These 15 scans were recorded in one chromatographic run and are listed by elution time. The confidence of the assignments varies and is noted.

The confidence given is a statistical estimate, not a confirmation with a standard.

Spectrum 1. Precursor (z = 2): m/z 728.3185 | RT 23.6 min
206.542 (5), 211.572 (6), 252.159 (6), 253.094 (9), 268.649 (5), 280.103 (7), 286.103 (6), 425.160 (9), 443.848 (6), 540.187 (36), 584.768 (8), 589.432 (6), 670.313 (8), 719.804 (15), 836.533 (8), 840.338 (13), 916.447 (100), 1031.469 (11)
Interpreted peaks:
| m/z | ion |
|---|---|
| 916.447 | y10 |
| 1031.469 | y11 +D |
| 584.768 | y12++ +H |
| 425.160 | b3 +[+42.0106]-MNH |
| 540.187 | b4 +D |
| 719.804 | parent-NH3++ |
| 253.094 | internal-HD |
Ranking:
- [+42.0106]-MNHDPGPSSSSAAR: 60%
- another sequence or form: 40%

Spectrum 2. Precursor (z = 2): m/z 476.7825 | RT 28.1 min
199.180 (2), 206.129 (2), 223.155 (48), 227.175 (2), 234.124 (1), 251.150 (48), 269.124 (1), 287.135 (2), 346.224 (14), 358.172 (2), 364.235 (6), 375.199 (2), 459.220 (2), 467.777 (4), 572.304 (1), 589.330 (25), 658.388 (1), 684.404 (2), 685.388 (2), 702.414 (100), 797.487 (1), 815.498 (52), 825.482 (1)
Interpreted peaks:
| m/z | ion |
|---|---|
| 375.199 | y3 +AER |
| 589.330 | y5 +LT |
| 702.414 | y6 +L |
| 815.498 | y7 +L |
| 251.150 | b2 +HL |
| 364.235 | b3 +L |
| 287.135 | y2-NH3 |
| 358.172 | y3-NH3 |
| 459.220 | y4-NH3 |
| 572.304 | y5-NH3 |
| 684.404 | y6-H2O |
| 685.388 | y6-NH3 |
| 797.487 | y7-H2O |
| 346.224 | b3-H2O |
| 223.155 | a2 |
| 467.777 | parent-H2O++ |
| 199.180 | internal-LL-CO |
| 227.175 | internal-LL |
Ranking:
- HLLLTAER: 99%
Chemical formula: C42H73N13O12

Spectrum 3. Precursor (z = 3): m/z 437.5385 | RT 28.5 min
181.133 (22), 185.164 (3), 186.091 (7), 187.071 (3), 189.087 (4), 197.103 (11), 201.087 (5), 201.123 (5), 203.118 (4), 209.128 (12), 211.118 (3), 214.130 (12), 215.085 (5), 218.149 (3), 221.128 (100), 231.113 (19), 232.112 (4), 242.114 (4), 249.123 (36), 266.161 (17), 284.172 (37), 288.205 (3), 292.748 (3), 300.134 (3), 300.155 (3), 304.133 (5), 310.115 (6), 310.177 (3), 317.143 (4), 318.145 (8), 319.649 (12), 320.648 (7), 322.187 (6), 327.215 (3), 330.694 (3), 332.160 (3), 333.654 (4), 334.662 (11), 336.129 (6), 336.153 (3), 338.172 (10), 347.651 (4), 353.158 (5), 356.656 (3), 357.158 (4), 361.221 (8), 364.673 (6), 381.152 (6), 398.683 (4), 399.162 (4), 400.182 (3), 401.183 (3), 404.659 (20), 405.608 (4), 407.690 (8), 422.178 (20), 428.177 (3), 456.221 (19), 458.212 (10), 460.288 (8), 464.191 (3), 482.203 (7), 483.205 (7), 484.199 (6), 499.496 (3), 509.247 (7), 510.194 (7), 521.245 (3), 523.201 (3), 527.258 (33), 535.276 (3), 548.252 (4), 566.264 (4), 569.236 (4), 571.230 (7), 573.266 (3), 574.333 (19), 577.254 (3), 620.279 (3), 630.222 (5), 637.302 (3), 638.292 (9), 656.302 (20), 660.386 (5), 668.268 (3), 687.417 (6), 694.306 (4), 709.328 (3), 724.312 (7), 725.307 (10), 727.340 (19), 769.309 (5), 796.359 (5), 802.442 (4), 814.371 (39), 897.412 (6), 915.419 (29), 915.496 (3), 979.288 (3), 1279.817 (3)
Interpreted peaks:
| m/z | ion |
|---|---|
| 284.172 | y2 +HK |
| 456.221 | y4 +GD |
| 527.258 | y5 +A |
| 656.302 | y6 +E |
| 727.340 | y7 +A |
| 814.371 | y8 +S |
| 407.690 | y8++ |
| 915.419 | y9 +T |
| 458.212 | y9++ |
| 249.123 | b2 +FT |
| 266.161 | y2-H2O |
| 509.247 | y5-H2O |
| 638.292 | y6-H2O |
| 319.649 | y6-H2O++ |
| 709.328 | y7-H2O |
| 796.359 | y8-H2O |
| 398.683 | y8-H2O++ |
| 897.412 | y9-H2O |
| 573.266 | y11-H2O++ |
| 231.113 | b2-H2O |
| 566.264 | b5-H2O |
| 637.302 | b6-H2O |
| 221.128 | a2 |
| 189.087 | internal-TS |
| 201.087 | internal-AE |
| 310.115 | internal-GDH |
| 381.152 | internal-AGDH |
Ranking:
- FTFTSAEAGDHK: 99%
Chemical formula: C58H83N15O20

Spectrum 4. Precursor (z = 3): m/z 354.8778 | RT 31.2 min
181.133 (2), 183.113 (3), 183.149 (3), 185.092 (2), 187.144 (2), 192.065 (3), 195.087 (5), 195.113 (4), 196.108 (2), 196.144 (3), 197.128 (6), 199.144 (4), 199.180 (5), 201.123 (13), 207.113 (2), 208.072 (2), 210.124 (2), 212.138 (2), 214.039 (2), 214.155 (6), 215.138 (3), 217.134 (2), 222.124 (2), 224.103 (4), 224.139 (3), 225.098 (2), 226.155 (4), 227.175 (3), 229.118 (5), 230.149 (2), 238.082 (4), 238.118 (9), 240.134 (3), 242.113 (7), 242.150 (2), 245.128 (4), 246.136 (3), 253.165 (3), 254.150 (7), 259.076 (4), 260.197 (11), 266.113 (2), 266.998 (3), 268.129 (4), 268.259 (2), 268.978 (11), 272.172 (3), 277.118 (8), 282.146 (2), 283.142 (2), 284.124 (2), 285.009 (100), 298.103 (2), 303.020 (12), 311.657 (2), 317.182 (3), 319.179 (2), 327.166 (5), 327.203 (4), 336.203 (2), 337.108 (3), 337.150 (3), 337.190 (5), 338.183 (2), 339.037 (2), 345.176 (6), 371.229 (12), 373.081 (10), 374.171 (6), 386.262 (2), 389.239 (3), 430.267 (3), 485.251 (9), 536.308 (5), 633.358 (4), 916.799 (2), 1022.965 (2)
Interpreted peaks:
| m/z | ion |
|---|---|
| 260.197 | y2 +LK |
| 389.239 | y3 +E |
| 536.308 | y4 +F |
| 633.358 | y5 +P |
| 317.182 | y5++ |
| 430.267 | b4 |
| 371.229 | y3-H2O |
Ranking:
- IKTSPFELK: 90%
Chemical formula: C50H83N11O14

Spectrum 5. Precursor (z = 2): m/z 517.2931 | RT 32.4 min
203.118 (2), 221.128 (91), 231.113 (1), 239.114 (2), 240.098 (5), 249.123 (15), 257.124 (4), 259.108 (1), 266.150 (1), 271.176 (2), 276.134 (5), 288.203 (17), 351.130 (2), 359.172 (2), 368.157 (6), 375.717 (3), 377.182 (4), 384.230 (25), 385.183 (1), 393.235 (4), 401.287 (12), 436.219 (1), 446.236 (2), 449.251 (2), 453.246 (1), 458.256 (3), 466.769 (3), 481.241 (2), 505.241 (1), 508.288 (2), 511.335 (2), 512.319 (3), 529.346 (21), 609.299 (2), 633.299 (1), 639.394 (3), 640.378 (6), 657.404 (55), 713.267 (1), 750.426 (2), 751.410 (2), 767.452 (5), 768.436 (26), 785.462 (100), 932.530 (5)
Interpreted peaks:
| m/z | ion |
|---|---|
| 288.203 | y2 +LR |
| 401.287 | y3 +I |
| 529.346 | y4 +Q |
| 657.404 | y5 +Q |
| 785.462 | y6 +Q |
| 393.235 | y6++ |
| 932.530 | y7 +F |
| 466.769 | y7++ |
| 249.123 | b2 +TF |
| 377.182 | b3 +Q |
| 505.241 | b4 +Q |
| 633.299 | b5 +Q |
| 271.176 | y2-NH3 |
| 511.335 | y4-H2O |
| 512.319 | y4-NH3 |
| 640.378 | y5-NH3 |
| 768.436 | y6-NH3 |
| 458.256 | y7-NH3++ |
| 231.113 | b2-H2O |
| 359.172 | b3-H2O |
| 221.128 | a2 |
| 508.288 | parent-H2O++ |
| 257.124 | internal-QQ |
| 276.134 | internal-FQ |
| 385.183 | internal-QQQ |
Ranking:
- TFQQQILR: 99%
Chemical formula: C46H76N14O13

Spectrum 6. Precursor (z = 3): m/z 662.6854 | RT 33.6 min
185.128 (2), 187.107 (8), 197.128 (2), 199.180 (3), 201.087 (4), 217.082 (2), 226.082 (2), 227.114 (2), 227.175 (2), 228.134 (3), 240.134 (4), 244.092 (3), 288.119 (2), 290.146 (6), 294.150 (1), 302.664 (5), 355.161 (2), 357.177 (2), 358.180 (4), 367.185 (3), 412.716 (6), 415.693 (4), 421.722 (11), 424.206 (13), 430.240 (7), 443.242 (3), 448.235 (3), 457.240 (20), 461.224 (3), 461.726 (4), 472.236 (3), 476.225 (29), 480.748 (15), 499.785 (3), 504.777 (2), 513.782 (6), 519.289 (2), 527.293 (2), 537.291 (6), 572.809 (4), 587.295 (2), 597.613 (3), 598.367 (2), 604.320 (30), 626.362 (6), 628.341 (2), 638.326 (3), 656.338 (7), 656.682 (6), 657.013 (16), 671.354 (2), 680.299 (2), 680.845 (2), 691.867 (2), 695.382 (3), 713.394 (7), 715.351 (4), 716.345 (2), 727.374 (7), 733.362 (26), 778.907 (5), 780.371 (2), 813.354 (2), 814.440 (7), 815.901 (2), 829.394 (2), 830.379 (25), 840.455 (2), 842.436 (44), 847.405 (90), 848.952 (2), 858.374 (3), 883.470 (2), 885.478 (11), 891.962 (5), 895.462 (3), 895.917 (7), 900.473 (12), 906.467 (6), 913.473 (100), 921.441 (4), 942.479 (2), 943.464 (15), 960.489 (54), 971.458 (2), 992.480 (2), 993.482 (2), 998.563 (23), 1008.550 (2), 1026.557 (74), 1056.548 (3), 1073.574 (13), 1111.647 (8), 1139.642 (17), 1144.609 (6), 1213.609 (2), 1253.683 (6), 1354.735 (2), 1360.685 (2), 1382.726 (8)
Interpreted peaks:
| m/z | ion |
|---|---|
| 290.146 | y2 +DR |
| 476.225 | y3 +W |
| 604.320 | y4 +K |
| 302.664 | y4++ |
| 733.362 | y5 +E |
| 367.185 | y5++ |
| 847.405 | y6 +N |
| 424.206 | y6++ |
| 960.489 | y7 +L |
| 480.748 | y7++ |
| 1073.574 | y8 +L |
| 537.291 | y8++ |
| 1144.609 | y9 +A |
| 572.809 | y9++ |
| 1360.685 | y11 +SE |
| 680.845 | y11++ |
| 778.907 | y13++ +PV |
| 900.473 | y15++ +SR |
| 187.107 | b2 +SV |
| 430.240 | b4 +SR |
| 527.293 | b5 +P |
| 626.362 | b6 +V |
| 713.394 | b7 +S |
| 842.436 | b8 +E |
| 421.722 | b8++ |
| 913.473 | b9 +A |
| 457.240 | b9++ |
| 1026.557 | b10 +L |
| 513.782 | b10++ |
| 1139.642 | b11 +L |
| 1253.683 | b12 +N |
| 1382.726 | b13 +E |
| 691.867 | b13++ |
| 848.952 | b15++ +KW |
| 906.467 | b16++ +D |
| 587.295 | y4-NH3 |
| 294.150 | y4-NH3++ |
| 715.351 | y5-H2O |
| 358.180 | y5-H2O++ |
| 829.394 | y6-H2O |
| 830.379 | y6-NH3 |
| 415.693 | y6-NH3++ |
| 942.479 | y7-H2O |
| 943.464 | y7-NH3 |
| 472.236 | y7-NH3++ |
| 1056.548 | y8-NH3 |
| 891.962 | y15-NH3++ |
| 695.382 | b7-H2O |
| 412.716 | b8-H2O++ |
| 895.462 | b9-H2O |
| 448.235 | b9-H2O++ |
| 1008.550 | b10-H2O |
| 504.777 | b10-H2O++ |
| 598.367 | a6 |
| 814.440 | a8 |
| 885.478 | a9 |
| 998.563 | a10 |
| 1111.647 | a11 |
| 1354.735 | a13 |
| 656.682 | parent-H2O+++ |
| 657.013 | parent-NH3+++ |
| 185.128 | internal-AL |
| 197.128 | internal-PV |
| 199.180 | internal-LL-CO |
| 201.087 | internal-EA |
| 217.082 | internal-SE |
| 226.082 | internal-NE-H2O |
| 227.175 | internal-LL |
| 228.134 | internal-LN |
| 244.092 | internal-NE |
| 288.119 | internal-SEA |
| 357.177 | internal-LNE |
Ranking:
- SVSRPVSEALLNEKWDR: 99%
Chemical formula: C86H140N26O28

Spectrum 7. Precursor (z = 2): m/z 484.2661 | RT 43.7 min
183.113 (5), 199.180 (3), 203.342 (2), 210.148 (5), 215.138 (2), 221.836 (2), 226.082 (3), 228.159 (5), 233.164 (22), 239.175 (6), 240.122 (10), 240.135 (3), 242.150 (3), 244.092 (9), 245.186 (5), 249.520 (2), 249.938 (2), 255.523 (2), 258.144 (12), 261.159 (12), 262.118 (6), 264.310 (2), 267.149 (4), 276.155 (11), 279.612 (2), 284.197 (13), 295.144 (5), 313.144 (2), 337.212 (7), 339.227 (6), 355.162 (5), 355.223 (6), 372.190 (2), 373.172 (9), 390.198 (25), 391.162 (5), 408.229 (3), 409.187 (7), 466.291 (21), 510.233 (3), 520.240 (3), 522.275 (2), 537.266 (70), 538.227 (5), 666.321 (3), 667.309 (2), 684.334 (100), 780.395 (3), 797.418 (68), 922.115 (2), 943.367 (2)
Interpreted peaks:
| m/z | ion |
|---|---|
| 276.155 | y2 +EK |
| 390.198 | y3 +N |
| 537.266 | y4 +F |
| 684.334 | y5 +F |
| 797.418 | y6 +L |
| 284.197 | b3 +GLL |
| 258.144 | y2-H2O |
| 372.190 | y3-H2O |
| 373.172 | y3-NH3 |
| 520.240 | y4-NH3 |
| 666.321 | y5-H2O |
| 667.309 | y5-NH3 |
| 780.395 | y6-NH3 |
| 226.082 | internal-NE-H2O |
| 233.164 | internal-LF-CO |
| 244.092 | internal-NE |
| 261.159 | internal-LF |
| 262.118 | internal-FN |
| 267.149 | internal-FF-CO |
| 295.144 | internal-FF |
| 391.162 | internal-FNE |
| 408.229 | internal-LFF |
| 409.187 | internal-FFN |
| 538.227 | internal-FFNE |
Ranking:
- GLLFFNEK: 99%
Chemical formula: C47H70N10O12

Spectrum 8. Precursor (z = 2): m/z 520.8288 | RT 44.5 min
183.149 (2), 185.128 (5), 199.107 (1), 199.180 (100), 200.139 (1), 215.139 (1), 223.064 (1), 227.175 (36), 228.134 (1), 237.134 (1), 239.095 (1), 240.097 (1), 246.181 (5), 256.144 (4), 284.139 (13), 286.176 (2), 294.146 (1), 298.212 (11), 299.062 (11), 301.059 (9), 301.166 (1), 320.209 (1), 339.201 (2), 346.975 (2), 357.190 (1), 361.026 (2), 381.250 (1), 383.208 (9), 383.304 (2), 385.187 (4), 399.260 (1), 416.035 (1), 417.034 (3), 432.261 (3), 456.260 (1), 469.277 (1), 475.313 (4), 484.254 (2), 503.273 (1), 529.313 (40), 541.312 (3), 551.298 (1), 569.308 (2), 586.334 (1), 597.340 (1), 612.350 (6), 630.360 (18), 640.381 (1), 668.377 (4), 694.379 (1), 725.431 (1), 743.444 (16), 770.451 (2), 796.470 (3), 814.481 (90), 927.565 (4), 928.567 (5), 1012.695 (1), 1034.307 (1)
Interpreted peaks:
| m/z | ion |
|---|---|
| 246.181 | y2 +VK |
| 432.261 | y3 +W |
| 529.313 | y4 +P |
| 630.360 | y5 +T |
| 743.444 | y6 +I |
| 814.481 | y7 +A |
| 927.565 | y8 +I |
| 227.175 | b2 +LI |
| 298.212 | b3 +A |
| 612.350 | y5-H2O |
| 725.431 | y6-H2O |
| 796.470 | y7-H2O |
| 199.180 | a2 |
| 185.128 | internal-IA |
| 199.107 | internal-TP |
| 215.139 | internal-IT |
| 256.144 | internal-PW-CO |
| 284.139 | internal-PW |
| 286.176 | internal-AIT |
| 383.208 | internal-PWV |
| 385.187 | internal-TPW |
| 399.260 | internal-IAIT |
| 484.254 | internal-TPWV |
| 928.567 | y8 iso1 |
Ranking:
- LIAITPWVK: 99%
Chemical formula: C52H85N11O11

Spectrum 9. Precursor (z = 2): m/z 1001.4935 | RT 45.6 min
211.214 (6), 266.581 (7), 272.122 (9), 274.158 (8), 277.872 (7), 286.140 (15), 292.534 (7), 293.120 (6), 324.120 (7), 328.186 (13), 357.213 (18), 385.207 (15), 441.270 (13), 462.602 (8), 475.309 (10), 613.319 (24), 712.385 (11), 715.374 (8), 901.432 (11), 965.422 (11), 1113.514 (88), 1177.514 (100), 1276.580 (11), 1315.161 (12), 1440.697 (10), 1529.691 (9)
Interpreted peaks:
| m/z | ion |
|---|---|
| 1177.514 | y10 |
| 1276.580 | y11 +V |
| 286.140 | b3 +IGD |
| 385.207 | b4 +V |
| 613.319 | b6 +ID |
| 715.374 | y6-CH4SO |
| 901.432 | y8-CH4SO |
| 1113.514 | y10-CH4SO |
| 1440.697 | y13-CH4SO |
| 357.213 | a4 |
| 272.122 | internal-GDV |
| 328.186 | internal-DVI |
| 441.270 | internal-VIDL |
Ranking:
- IGDVIDLVPDADDQM[+15.9949]LTR: 90%
Chemical formula: C84H140N22O32S

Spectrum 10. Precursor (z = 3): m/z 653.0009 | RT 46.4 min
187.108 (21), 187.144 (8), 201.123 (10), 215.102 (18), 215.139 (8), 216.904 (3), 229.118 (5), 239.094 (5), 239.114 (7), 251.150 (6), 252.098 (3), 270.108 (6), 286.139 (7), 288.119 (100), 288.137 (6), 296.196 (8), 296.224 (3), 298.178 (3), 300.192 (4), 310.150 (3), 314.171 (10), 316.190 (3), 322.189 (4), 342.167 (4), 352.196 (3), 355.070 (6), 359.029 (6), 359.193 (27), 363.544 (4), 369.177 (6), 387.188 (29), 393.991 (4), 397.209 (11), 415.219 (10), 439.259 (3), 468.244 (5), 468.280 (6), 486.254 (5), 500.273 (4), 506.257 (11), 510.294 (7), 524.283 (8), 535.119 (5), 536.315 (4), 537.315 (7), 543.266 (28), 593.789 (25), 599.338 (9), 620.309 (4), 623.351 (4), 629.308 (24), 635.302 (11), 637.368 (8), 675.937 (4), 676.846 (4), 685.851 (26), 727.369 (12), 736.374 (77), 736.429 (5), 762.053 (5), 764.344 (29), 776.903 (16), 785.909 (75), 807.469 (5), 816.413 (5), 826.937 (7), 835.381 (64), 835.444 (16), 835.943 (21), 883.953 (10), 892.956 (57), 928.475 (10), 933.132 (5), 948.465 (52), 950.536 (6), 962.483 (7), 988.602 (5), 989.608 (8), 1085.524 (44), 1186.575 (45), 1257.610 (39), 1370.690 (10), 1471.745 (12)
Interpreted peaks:
| m/z | ion |
|---|---|
| 506.257 | y4 |
| 635.302 | y5 +E |
| 764.344 | y6 +E |
| 835.381 | y7 +A |
| 948.465 | y8 +L |
| 1085.524 | y9 +H |
| 543.266 | y9++ |
| 1186.575 | y10 +T |
| 593.789 | y10++ |
| 1257.610 | y11 +A |
| 629.308 | y11++ |
| 1370.690 | y12 +L |
| 685.851 | y12++ |
| 1471.745 | y13 +T |
| 736.374 | y13++ |
| 785.909 | y14++ +V |
| 835.444 | y15++ +V |
| 892.956 | y16++ +D |
| 928.475 | y17++ +A |
| 288.119 | b3 +TAD |
| 387.188 | b4 +V |
| 486.254 | b5 +V |
| 776.903 | b15++ |
| 620.309 | y11-H2O++ |
| 676.846 | y12-H2O++ |
| 727.369 | y13-H2O++ |
| 826.937 | y15-NH3++ |
| 883.953 | y16-H2O++ |
| 270.108 | b3-H2O |
| 369.177 | b4-H2O |
| 468.244 | b5-H2O |
| 359.193 | a4 |
| 187.108 | internal-DV-CO |
| 187.144 | internal-TL-CO |
| 201.123 | internal-VT |
| 215.102 | internal-DV |
| 215.139 | internal-TL |
| 239.114 | internal-TH |
| 251.150 | internal-HL |
| 286.139 | internal-ADV |
| 300.192 | internal-VVT |
| 310.150 | internal-ATH |
| 314.171 | internal-DVV |
| 322.189 | internal-HLA |
| 352.196 | internal-THL |
| 415.219 | internal-DVVT |
| 835.943 | y15++ iso1 |
Ranking:
- TADVVTLATHLAEETTER: 99%
Chemical formula: C82H137N23O32

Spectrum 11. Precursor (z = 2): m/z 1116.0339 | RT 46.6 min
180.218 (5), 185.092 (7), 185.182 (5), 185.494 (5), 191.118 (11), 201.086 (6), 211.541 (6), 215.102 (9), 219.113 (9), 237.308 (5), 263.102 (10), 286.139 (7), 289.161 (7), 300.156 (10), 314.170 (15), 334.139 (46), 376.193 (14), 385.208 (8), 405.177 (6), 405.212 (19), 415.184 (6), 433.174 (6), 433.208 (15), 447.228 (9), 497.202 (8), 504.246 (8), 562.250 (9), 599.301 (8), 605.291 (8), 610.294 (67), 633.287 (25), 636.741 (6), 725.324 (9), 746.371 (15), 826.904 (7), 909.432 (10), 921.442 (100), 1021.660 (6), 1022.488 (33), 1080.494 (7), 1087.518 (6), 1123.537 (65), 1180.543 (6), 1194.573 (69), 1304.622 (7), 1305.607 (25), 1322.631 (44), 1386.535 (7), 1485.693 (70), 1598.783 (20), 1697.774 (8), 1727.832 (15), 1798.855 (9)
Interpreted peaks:
| m/z | ion |
|---|---|
| 289.161 | y3 +GGR |
| 376.193 | y4 +S |
| 447.228 | y5 +A |
| 610.294 | y6 +Y |
| 725.324 | y7 +D |
| 921.442 | y9 +PV |
| 1022.488 | y10 +T |
| 1123.537 | y11 +T |
| 1194.573 | y12 +A |
| 1322.631 | y13 +Q |
| 1485.693 | y14 +Y |
| 1598.783 | y15 +L |
| 1727.832 | y16 +E |
| 1798.855 | y17 +A |
| 219.113 | b2 +AF |
| 334.139 | b3 +D |
| 433.208 | b4 +V |
| 504.246 | b5 +A |
| 633.287 | b6 +E |
| 746.371 | b7 +L |
| 909.432 | b8 +Y |
| 1304.622 | y13-H2O |
| 1305.607 | y13-NH3 |
| 191.118 | a2 |
| 405.212 | a4 |
| 605.291 | a6 |
| 201.086 | internal-AE |
| 215.102 | internal-DV |
| 263.102 | internal-FD |
| 286.139 | internal-DVA |
| 300.156 | internal-VAE |
| 314.170 | internal-AEL |
| 415.184 | internal-DVAE |
Ranking:
- AFDVAELYQATTPVDYASGGR: 99%
Chemical formula: C99H147N25O34

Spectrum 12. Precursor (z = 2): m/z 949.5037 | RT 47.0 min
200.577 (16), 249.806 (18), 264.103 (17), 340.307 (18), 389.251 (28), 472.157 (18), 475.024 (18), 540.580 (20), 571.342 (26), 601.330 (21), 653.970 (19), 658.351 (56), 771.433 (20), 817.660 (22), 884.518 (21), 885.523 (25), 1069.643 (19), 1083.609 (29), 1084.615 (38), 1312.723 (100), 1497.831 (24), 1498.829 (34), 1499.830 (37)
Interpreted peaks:
| m/z | ion |
|---|---|
| 389.251 | y3 +TLR |
| 601.330 | y5 +PD |
| 658.351 | y6 +G |
| 771.433 | y7 +L |
| 884.518 | y8 +I |
| 1083.609 | y10 +AQ |
| 1497.831 | y14 |
| 1084.615 | y10 iso1 |
| 1498.829 | y14 iso1 |
| 1499.830 | y14 iso2 |
Ranking:
- GQSGASVDIAQILGPDTLR: 90%
Chemical formula: C80H136N24O29

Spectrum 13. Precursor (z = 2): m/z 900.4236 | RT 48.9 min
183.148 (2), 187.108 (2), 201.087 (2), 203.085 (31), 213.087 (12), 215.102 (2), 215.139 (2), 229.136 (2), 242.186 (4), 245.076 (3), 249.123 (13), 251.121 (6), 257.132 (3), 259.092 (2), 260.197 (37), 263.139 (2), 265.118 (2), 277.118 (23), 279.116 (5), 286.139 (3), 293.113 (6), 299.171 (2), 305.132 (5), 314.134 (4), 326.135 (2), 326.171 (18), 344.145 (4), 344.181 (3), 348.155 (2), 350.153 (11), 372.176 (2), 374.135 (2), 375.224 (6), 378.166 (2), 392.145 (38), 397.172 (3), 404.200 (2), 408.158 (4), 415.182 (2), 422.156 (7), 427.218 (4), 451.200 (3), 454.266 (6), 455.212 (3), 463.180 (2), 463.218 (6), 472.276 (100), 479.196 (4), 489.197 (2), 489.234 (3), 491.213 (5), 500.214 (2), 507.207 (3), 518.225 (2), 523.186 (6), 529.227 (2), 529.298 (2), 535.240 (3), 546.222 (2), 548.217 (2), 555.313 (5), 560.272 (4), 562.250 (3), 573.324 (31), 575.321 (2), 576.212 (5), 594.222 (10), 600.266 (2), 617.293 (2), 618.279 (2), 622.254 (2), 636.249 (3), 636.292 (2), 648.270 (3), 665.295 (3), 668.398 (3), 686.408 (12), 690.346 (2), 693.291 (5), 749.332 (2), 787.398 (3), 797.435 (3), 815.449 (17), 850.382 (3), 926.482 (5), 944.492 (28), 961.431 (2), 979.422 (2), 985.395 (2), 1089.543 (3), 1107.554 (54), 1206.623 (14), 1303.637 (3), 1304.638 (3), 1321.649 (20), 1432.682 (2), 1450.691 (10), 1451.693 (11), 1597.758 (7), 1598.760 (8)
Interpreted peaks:
| m/z | ion |
|---|---|
| 260.197 | y2 +LK |
| 375.224 | y3 +D |
| 472.276 | y4 +P |
| 573.324 | y5 +T |
| 686.408 | y6 +L |
| 815.449 | y7 +E |
| 944.492 | y8 +E |
| 1107.554 | y9 +Y |
| 1206.623 | y10 +V |
| 1321.649 | y11 +D |
| 1450.691 | y12 +E |
| 1597.758 | y13 +F |
| 203.085 | b2 +AM |
| 350.153 | b3 +F |
| 479.196 | b4 +E |
| 594.222 | b5 +D |
| 693.291 | b6 +V |
| 985.395 | b8 +YE |
| 242.186 | y2-H2O |
| 454.266 | y4-H2O |
| 555.313 | y5-H2O |
| 668.398 | y6-H2O |
| 797.435 | y7-H2O |
| 926.482 | y8-H2O |
| 1089.543 | y9-H2O |
| 1303.637 | y11-H2O |
| 1432.682 | y12-H2O |
| 576.212 | b5-H2O |
| 451.200 | a4 |
| 665.295 | a6 |
| 187.108 | internal-DV-CO |
| 213.087 | internal-PD |
| 215.102 | internal-DV |
| 215.139 | internal-LT |
| 245.076 | internal-ED |
| 249.123 | internal-FE-CO |
| 251.121 | internal-MF-CO |
| 259.092 | internal-EE |
| 263.139 | internal-VY |
| 265.118 | internal-YE-CO |
| 277.118 | internal-FE |
| 279.116 | internal-MF |
| 293.113 | internal-YE |
| 314.134 | internal-TPD |
| 326.135 | internal-EDV-H2O |
| 326.171 | internal-PDL |
| 344.145 | internal-EDV |
| 344.181 | internal-ELT |
| 372.176 | internal-EEL |
| 374.135 | internal-FED-H2O |
| 378.166 | internal-DVY |
| 392.145 | internal-FED |
| 408.158 | internal-MFE |
| 422.156 | internal-YEE |
| 427.218 | internal-LTPD |
| 491.213 | internal-FEDV |
| 507.207 | internal-EDVY |
| 523.186 | internal-MFED |
| 535.240 | internal-YEEL |
| 1304.638 | y11-H2O iso1 |
| 1451.693 | y12 iso1 |
| 1598.760 | y13 iso1 |
Ranking:
- AMFEDVYEELTPDLK: 99%
Chemical formula: C81H122N16O28S

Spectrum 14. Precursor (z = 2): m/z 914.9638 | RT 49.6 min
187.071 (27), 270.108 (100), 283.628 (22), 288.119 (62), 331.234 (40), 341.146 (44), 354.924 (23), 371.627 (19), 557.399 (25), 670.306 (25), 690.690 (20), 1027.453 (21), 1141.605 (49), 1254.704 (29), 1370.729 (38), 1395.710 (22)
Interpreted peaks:
| m/z | ion |
|---|---|
| 331.234 | y3 +LAK |
| 557.399 | y5 +LI |
| 1141.605 | y9 |
| 1254.704 | y10 +L |
| 187.071 | b2 +DA |
| 288.119 | b3 +T |
| 270.108 | b3-H2O |
| 341.146 | b4-H2O |
| 670.306 | b7-H2O |
Ranking:
- DATATDLYEYELILAK: 90%
Chemical formula: C83H129N17O29

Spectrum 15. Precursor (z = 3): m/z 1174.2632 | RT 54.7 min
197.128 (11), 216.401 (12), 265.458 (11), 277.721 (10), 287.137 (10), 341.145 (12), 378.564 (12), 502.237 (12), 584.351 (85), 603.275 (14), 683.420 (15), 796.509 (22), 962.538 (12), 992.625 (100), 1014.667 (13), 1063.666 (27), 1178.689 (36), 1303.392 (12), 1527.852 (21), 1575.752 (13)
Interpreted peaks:
| m/z | ion |
|---|---|
| 584.351 | y5 |
| 683.420 | y6 +V |
| 796.509 | y7 +I |
| 992.625 | y9 +PV |
| 1063.666 | y10 +A |
| 1178.689 | y11 +D |
| 1527.852 | y14 +YSV |
| 197.128 | internal-PV |
| 341.145 | internal-PEGG |
| 603.275 | internal-PEGGVY |
Ranking:
- AFAFGDNTFGQLGVEPEGGVYSVDAPVIVPLAQR: 60%
- another sequence or form: 40%

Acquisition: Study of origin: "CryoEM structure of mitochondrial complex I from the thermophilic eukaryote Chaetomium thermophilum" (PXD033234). The material is from Thermochaetoides thermophila. Experimental condition: material: purified mitochondrial complex I. The digesting enzyme was trypsin. Fragmentation by HCD; spectra measured on Orbitrap Fusion Lumos.